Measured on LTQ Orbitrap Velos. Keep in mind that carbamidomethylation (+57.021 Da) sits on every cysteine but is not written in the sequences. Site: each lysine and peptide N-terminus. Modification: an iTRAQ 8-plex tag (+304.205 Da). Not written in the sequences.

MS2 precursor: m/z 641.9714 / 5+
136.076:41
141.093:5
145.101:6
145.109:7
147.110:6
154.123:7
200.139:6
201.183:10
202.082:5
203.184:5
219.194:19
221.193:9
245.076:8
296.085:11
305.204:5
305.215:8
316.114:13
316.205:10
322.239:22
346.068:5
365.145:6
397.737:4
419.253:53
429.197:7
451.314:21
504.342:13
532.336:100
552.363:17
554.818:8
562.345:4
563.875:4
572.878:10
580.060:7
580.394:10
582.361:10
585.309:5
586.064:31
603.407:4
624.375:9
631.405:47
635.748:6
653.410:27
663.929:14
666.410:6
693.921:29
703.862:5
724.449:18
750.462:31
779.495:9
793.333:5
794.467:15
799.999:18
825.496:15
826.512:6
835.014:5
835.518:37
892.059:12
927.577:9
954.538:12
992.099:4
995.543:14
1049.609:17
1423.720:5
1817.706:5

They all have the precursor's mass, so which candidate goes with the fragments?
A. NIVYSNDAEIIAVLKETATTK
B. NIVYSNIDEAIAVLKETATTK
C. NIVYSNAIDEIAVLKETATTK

Which one? B, NIVYSNIDEAIAVLKETATTK.

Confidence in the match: 99%
Annotation: 136.076 (Imm-Y) | 202.082 (internal SN) | 245.076 (internal DE) | 305.215 (whole tag) | 316.114 (internal DEA) | 365.145 (internal YSN) | 419.253 (b1+) | 429.197 (internal IDEA) | 451.314 (y1+) | 504.342 (a2+) | 532.336 (b2+) | 552.363 (y2+) | 562.345 (internal KE) | 603.407 (a3+) | 631.405 (b3+) | 653.410 (y3+) | 693.921 (y7++) | 724.449 (y4+) | 750.462 (y8++) | 794.467 (b4+) | 799.999 (y9++) | 825.496 (y5+) | 826.512 (y10-H2O++) | 835.518 (y10++) | 892.059 (y11++) | 927.577 (y12++) | 954.538 (y6+) | 992.099 (y13++) | 995.543 (b6+) | 1049.609 (y14++) | 1423.720 (b10+)